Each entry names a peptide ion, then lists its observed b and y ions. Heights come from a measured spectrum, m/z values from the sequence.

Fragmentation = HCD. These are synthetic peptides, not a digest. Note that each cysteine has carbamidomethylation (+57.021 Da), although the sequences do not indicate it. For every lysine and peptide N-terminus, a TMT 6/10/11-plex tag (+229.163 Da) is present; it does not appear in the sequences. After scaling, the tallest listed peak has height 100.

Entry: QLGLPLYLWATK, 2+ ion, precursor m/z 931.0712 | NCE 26
358.23|26 b1
376.28|14 y1
471.31|23 b2
477.32|16 y2
528.33|16 b3
548.36|17 y3
610.87|2 y8^2+
641.42|100 b4
734.44|19 y4
738.47|2 b5
752.46|2 y11^2+
847.52|12 y5
851.56|10 b6
1010.59|10 y6
1014.62|11 b7
1123.67|2 y7
1127.70|14 b8
1220.72|80 y8
1313.78|8 b9
1333.81|5 y9
1384.82|9 b10
1390.83|18 y10
1485.87|5 b11
1503.91|14 y11

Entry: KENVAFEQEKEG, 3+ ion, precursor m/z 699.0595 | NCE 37
294.22|4 b1^2+
358.74|21 b2^2+
415.76|62 b3^2+
465.29|58 b4^2+
500.81|100 b5^2+
562.34|29 y3
574.35|33 b6^2+
638.87|50 b7^2+
691.38|21 y4
702.90|25 b8^2+
716.47|4 b2
767.42|17 b9^2+
819.44|29 y5
830.51|8 b3
929.58|4 b4
948.48|25 y6
1000.62|12 b5
1095.55|21 y7
1166.59|17 y8

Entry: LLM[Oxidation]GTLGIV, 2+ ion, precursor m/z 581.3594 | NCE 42
118.09|13 y1
231.17|20 y2
343.25|65 b1
456.34|100 b2
603.37|45 b3
660.40|34 b4
761.44|69 b5
874.53|31 b6
931.55|51 b7

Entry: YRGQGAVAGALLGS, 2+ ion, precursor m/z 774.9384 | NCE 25
580.82|44 b10^2+
637.36|100 b11^2+
693.91|89 b12^2+
722.42|44 b13^2+

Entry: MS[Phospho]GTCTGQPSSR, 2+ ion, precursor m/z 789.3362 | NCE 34
175.12|75 y1
262.15|22 y2
349.18|9 y3
361.21|87 b1
446.24|100 y4
528.21|22 b2
574.29|9 y5
631.32|33 y6
846.31|8 b5
993.44|11 y9
1050.46|98 y10
1132.44|32 b8